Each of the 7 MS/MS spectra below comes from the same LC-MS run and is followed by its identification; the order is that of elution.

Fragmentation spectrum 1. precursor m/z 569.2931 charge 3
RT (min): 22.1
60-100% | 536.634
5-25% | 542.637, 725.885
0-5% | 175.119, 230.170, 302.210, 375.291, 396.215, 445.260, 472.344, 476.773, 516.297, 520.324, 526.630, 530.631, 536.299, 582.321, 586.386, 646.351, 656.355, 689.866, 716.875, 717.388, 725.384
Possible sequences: {"[TMT6plex]-SQAAS[Phospho]YGEAK[TMT6plex]R": "99%"}
Modifications: a TMT 6/10/11-plex tag on the N-terminus, phosphorylation on S5 and a TMT 6/10/11-plex tag on K10; Formula: C64[13C]8H119N18[15N]2O25P; Calculated monoisotopic mass: 1704.8602 Da; Taxon: Mus musculus; Measured neutral mass: 1704.857 Da; Stretches of unproven order: S1-Q2, A4-S5, Y6-E8, A9-K10
Marked peaks:
- y1, 175.119
- tag ion, 230.170
- y3++, 302.210
- b2, 445.260
- y6++, 476.773
- b3, 516.297
- precursor-H3PO4+++, 536.634
- y9-H3PO4++, 582.321
- y3-NH3, 586.386
- y10-H3PO4++, 646.351
- b5-H3PO4, 656.355
- b10-H3PO4++, 717.388

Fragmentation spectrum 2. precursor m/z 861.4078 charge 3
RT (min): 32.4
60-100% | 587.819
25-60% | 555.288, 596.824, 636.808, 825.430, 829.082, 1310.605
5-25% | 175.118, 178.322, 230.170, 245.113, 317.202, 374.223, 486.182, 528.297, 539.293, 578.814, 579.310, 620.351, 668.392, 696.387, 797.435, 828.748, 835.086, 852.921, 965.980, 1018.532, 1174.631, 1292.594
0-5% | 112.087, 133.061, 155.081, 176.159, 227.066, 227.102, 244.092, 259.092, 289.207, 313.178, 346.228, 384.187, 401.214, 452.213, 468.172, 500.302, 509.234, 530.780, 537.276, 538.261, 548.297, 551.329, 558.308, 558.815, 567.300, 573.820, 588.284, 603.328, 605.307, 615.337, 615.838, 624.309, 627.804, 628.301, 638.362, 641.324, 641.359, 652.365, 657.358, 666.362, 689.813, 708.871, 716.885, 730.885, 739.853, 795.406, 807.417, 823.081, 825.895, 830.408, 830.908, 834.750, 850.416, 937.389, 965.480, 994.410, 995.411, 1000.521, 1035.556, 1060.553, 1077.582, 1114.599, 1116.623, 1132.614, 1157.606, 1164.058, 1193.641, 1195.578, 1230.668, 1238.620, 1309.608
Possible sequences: {"[TMT6plex]-SGPGPAEPGSEDPPLSRS[Phospho]PGPER": "98%"}
Modifications: a TMT 6/10/11-plex tag on the N-terminus and phosphorylation on S18; Formula: C103[13C]4H170N30[15N]O41P; Calculated monoisotopic mass: 2581.2013 Da; Taxon: Mus musculus; Measured neutral mass: 2581.202 Da; Stretches of unproven order: P3-G4, P5-A6, P8-E11, P14-S18, P19-G20, P21-E22
Marked peaks:
- imm. R-NH3, 112.087
- internal-GP, 155.081
- y1, 175.118
- internal-EP, 227.102
- tag ion, 230.170
- a1, 289.207
- b1, 317.202
- a2, 346.228
- b2, 374.223
- y3-NH3, 384.187
- y3, 401.214
- internal-PGPAE, 452.213
- internal-PGSED, 486.182
- a4, 500.302
- b4, 528.297
- y5-H2O, 537.276
- y5-NH3, 538.261
- y10-H3PO4++, 539.293
- internal-PPLSR, 551.329
- y5, 555.288
- y11-H3PO4++, 587.819
- y10++, 588.284
- y6-H3PO4, 624.309
- y11-H2O++, 627.804
- y11-H2O++ isotope, 628.301
- y11++, 636.808
- a6, 668.392
- b6, 696.387
- a7, 797.435
- b7-H2O, 807.417
- b7, 825.430
- precursor-H3PO4+++, 828.748
- y16-H3PO4++, 830.408
- b18-H3PO4++, 965.480
- b18-H3PO4++ isotope, 965.980
- y10-H3PO4, 1077.582
- y11-H3PO4, 1174.631
- b11, 1195.578
- b12-H2O, 1292.594
- b12, 1310.605

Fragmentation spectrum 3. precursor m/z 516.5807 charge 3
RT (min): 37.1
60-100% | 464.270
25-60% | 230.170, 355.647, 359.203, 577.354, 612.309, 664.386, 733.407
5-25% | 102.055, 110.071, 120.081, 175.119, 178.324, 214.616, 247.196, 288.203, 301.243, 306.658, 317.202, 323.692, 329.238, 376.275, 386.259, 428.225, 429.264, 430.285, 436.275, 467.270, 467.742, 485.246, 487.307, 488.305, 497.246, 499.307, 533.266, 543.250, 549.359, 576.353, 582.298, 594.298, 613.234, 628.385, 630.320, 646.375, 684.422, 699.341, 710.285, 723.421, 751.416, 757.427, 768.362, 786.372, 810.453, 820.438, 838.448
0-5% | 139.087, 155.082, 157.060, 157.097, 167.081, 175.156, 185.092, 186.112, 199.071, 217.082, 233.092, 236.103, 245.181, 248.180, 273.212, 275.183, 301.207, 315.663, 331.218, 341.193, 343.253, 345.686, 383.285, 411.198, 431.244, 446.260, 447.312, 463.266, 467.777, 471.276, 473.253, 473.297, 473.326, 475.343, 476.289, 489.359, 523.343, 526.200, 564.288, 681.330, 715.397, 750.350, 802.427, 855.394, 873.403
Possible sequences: {"[TMT6plex]-SFISSSPSS[Phospho]PSR": "95%"}
Modifications: a TMT 6/10/11-plex tag on the N-terminus and phosphorylation on S9; Formula: C60[13C]4H104N16[15N]O25P; Calculated monoisotopic mass: 1546.7231 Da; Taxon: Mus musculus; Measured neutral mass: 1546.720 Da; Stretches of unproven order: P10-S11
Marked peaks:
- imm. F, 120.081
- internal-SP-CO, 157.097
- internal-SP-H2O, 167.081
- y1, 175.119
- internal-SP, 185.092
- y4-H3PO4++, 214.616
- tag ion, 230.170
- y6-H3PO4++, 306.658
- b1, 317.202
- y3-H2O, 341.193
- y6++, 355.647
- y3, 359.203
- y4-H3PO4, 428.225
- a2, 436.275
- b2-H2O, 446.260
- b2, 464.270
- y4, 526.200
- a3, 549.359
- b3, 577.354
- y6-H3PO4, 612.309
- y5, 613.234
- b4-H2O, 646.375
- b4, 664.386
- y7-H3PO4, 699.341
- y6, 710.285
- a5, 723.421
- b5-H2O, 733.407
- b5, 751.416
- y8-H3PO4, 786.372
- a6, 810.453
- b6-H2O, 820.438
- b6, 838.448
- y9-H3PO4, 873.403

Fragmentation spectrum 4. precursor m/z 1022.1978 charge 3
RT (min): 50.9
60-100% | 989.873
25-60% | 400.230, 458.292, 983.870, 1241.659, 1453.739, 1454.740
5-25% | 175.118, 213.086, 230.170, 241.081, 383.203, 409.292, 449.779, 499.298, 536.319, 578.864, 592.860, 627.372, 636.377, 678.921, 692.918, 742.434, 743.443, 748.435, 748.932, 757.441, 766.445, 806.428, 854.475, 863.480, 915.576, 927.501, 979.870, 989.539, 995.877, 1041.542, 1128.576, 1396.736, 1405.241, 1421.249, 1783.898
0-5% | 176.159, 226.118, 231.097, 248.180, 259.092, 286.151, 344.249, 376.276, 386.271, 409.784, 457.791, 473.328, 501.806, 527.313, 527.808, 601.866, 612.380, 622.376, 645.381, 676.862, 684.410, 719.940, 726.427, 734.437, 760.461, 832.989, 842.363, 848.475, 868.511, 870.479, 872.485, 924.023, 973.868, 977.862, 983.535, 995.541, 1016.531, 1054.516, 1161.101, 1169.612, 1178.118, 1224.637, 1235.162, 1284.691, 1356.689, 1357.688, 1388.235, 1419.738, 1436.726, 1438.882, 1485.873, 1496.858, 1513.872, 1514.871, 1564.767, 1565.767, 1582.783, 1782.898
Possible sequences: {"[TMT6plex]-RGK[TMT6plex]DSS[Phospho]ISLEPDLSNGGSNIVPQR": "90%", "[TMT6plex]-RGK[TMT6plex]DS[Phospho]SISLEPDLSNGGSNIVPQR": "5%"}
Modifications: a TMT 6/10/11-plex tag on the N-terminus, a TMT 6/10/11-plex tag on K3 and phosphorylation on S6; Formula: C120[13C]8H217N36[15N]2O46P; Calculated monoisotopic mass: 3063.5756 Da; Taxon: Mus musculus; Measured neutral mass: 3063.572 Da; Stretches of unproven order: G2-D4, S8-L9, G17-S18, P22-Q23
Marked peaks (first sequence):
- y1, 175.118
- internal-PD, 213.086
- internal-PQ, 226.118
- tag ion, 230.170
- y2-NH3, 286.151
- y3-NH3, 383.203
- b1, 386.271
- y3, 400.230
- b4-NH3++, 449.779
- b4++, 458.292
- y4, 499.298
- b5++, 501.806
- b6-H3PO4++, 536.319
- b7-H3PO4++, 592.860
- y5, 612.380
- b8-H3PO4++, 636.377
- b9-H3PO4++, 692.918
- y6, 726.427
- b10-H3PO4++, 757.441
- b10++, 806.428
- b12-H3PO4++, 863.480
- y8, 870.479
- b4, 915.576
- y9, 927.501
- precursor-H3PO4+++, 989.539
- precursor-NH3+++, 1016.531
- y10, 1041.542
- y11, 1128.576
- b6, 1169.612
- b19-H3PO4++, 1178.118
- y12-NH3, 1224.637
- y12, 1241.659
- y13, 1356.689
- y13 isotope, 1357.688
- y14, 1453.739
- y14 isotope, 1454.740
- b10-H3PO4, 1513.872
- b10-H3PO4 isotope, 1514.871
- y15-H2O, 1564.767
- y15-NH3, 1565.767
- y15, 1582.783
- y17, 1782.898

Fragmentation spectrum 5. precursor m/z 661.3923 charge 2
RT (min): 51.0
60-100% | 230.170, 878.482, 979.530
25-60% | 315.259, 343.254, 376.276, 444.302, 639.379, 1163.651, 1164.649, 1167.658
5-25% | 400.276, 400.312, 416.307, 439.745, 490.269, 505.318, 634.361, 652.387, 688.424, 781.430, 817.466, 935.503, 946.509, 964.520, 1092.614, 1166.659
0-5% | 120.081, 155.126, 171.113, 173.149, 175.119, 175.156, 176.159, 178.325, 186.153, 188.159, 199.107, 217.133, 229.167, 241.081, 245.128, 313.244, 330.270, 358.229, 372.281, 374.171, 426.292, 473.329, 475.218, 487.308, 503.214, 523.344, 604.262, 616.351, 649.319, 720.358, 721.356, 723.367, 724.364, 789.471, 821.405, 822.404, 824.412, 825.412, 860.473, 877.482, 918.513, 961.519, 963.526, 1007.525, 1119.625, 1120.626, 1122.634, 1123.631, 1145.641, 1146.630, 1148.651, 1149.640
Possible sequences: {"[TMT6plex]-ITPFEEK[TMT6plex]": "90%"}
Modifications: a TMT 6/10/11-plex tag on the N-terminus and a TMT 6/10/11-plex tag on K7; Formula: C56[13C]8H102N10[15N]2O17; Calculated monoisotopic mass: 1320.7695 Da; Taxon: Mus musculus; Measured neutral mass: 1320.770 Da; Stretches of unproven order: none
Marked peaks:
- imm. F, 120.081
- internal-TP-CO, 171.113
- internal-TP, 199.107
- internal-PF-CO, 217.133
- tag ion, 230.170
- internal-PF, 245.128
- a1, 315.259
- b1, 343.254
- internal-PFE, 374.171
- y1, 376.276
- a2, 416.307
- b2-H2O, 426.292
- y5++, 439.745
- b2, 444.302
- internal-TPFE, 475.218
- y2-H2O, 487.308
- y6++, 490.269
- internal-PFEE, 503.214
- y2, 505.318
- b3-H2O, 523.344
- y3-H2O, 616.351
- y3, 634.361
- precursor-H2O++, 652.387
- b4, 688.424
- y4, 781.430
- a5, 789.471
- b5, 817.466
- y5-H2O, 860.473
- y5, 878.482
- a6, 918.513
- b6, 946.509
- y6-H2O, 961.519
- y6, 979.530

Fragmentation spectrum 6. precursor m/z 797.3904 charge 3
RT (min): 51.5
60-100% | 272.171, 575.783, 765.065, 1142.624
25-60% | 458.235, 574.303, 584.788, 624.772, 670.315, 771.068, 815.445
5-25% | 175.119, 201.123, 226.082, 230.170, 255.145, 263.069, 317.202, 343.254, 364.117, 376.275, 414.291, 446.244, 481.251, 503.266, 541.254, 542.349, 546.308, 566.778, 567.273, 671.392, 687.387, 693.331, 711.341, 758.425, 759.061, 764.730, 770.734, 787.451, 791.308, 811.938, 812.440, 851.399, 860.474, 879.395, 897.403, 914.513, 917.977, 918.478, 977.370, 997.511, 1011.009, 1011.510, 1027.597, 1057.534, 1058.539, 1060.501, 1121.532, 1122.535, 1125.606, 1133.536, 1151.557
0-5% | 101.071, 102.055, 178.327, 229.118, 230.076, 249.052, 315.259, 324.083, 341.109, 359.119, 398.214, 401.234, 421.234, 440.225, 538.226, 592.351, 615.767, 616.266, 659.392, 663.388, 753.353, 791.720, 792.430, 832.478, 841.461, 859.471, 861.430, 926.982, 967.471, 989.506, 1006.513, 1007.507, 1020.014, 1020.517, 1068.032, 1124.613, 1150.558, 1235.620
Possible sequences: {"[TMT6plex]-SEGALQVLDPGSRT[Phospho]PDGEPR": "95%"}
Modifications: a TMT 6/10/11-plex tag on the N-terminus and phosphorylation on T14; Formula: C94[13C]4H162N28[15N]O38P; Calculated monoisotopic mass: 2389.1478 Da; Taxon: Mus musculus; Measured neutral mass: 2389.149 Da; Stretches of unproven order: P10-T14, P15-D16, G17-E18
Marked peaks:
- imm. Q, 101.071
- imm. E, 102.055
- y1, 175.119
- internal-LD-CO, 201.123
- internal-LD, 229.118
- tag ion, 230.170
- y2-NH3, 255.145
- y2, 272.171
- b1, 317.202
- internal-PGSR, 398.214
- y4-H2O, 440.225
- b2, 446.244
- y4, 458.235
- b3, 503.266
- a4, 546.308
- b4, 574.303
- y11-H3PO4++, 575.783
- y11-H2O++, 615.767
- y11-H2O++ isotope, 616.266
- y11++, 624.772
- a5, 659.392
- y6, 670.315
- b5, 687.387
- y7-H3PO4, 753.353
- precursor-H3PO4+++, 764.730
- a6, 787.451
- precursor-NH3+++, 791.720
- b14-H3PO4++, 811.938
- b14-H3PO4++ isotope, 812.440
- b6, 815.445
- b7, 914.513
- b16-H3PO4++, 917.977
- b16-H3PO4++ isotope, 918.478
- b18-H3PO4++, 1011.009
- b18-H3PO4++ isotope, 1011.510
- b8, 1027.597
- b9-H2O, 1124.613
- b9-NH3, 1125.606
- b9, 1142.624
- y11-H3PO4, 1150.558

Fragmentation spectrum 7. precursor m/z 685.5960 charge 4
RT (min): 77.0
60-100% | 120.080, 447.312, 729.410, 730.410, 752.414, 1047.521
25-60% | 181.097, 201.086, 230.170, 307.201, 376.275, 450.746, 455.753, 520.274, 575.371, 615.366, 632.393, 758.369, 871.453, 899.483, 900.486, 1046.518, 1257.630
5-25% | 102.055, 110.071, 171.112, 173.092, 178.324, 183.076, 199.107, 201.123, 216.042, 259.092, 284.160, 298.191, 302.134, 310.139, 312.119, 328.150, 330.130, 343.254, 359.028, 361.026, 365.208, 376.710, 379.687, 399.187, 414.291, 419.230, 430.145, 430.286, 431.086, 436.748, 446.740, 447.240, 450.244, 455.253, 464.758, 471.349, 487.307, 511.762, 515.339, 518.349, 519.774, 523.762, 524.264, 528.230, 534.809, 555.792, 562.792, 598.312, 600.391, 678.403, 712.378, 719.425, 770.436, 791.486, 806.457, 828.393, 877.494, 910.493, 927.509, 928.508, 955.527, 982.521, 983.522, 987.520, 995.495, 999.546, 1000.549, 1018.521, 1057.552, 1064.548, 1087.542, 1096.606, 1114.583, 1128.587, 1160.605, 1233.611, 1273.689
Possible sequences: {"[TMT6plex]-TLAY[Phospho]LFSGAQTAEAEASSGGAAK[TMT6plex]": "99%"}
Modifications: a TMT 6/10/11-plex tag on the N-terminus, phosphorylation on Y4 and a TMT 6/10/11-plex tag on K23; Formula: C111[13C]8H190N27[15N]2O42P; Calculated monoisotopic mass: 2738.3570 Da; Taxon: Mus musculus; Measured neutral mass: 2738.355 Da; Stretches of unproven order: T1-A3, S7-A9, Q10-E15
Marked peaks:
- imm. E, 102.055
- imm. F, 120.080
- imm. Y(ph), 216.042
- tag ion, 230.170
- internal-TAE, 302.134
- internal-EAE-H2O, 312.119
- internal-EAE, 330.130
- y1, 376.275
- y2-NH3, 430.286
- y2, 447.312
- b3, 515.339
- y3, 518.349
- y4, 575.371
- y5-NH3, 615.366
- y5, 632.393
- y6, 719.425
- b4, 758.369
- y7, 806.457
- b5, 871.453
- y8, 877.494
- b6, 1018.521
- b7-H2O, 1087.542
- b9, 1233.611

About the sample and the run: Sample source (organism): Mus musculus. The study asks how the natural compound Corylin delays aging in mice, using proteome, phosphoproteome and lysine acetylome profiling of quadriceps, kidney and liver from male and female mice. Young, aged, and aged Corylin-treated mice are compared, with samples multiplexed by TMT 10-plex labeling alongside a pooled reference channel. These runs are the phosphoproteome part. Tissue proteins extracted, trypsin digested, TMT 10-plex labeled and pooled; acetyl-lysine immunoaffinity enrichment, then TiO2 phosphopeptide enrichment of flow-through; 2D nanoLC-MS/MS on Dionex UltiMate 3000 with Orbitrap Fusion Lumos, MS2 quantification. Sample conditions: strain: C57BL/6J; material: quadriceps muscle; extract: TiO2 phosphopeptide enrichment (acetyl-lysine flow-through); sex: female; mixed groups: young, aged, aged + Corylin, pooled reference. Digested with trypsin. Spectra were acquired on Orbitrap Fusion Lumos.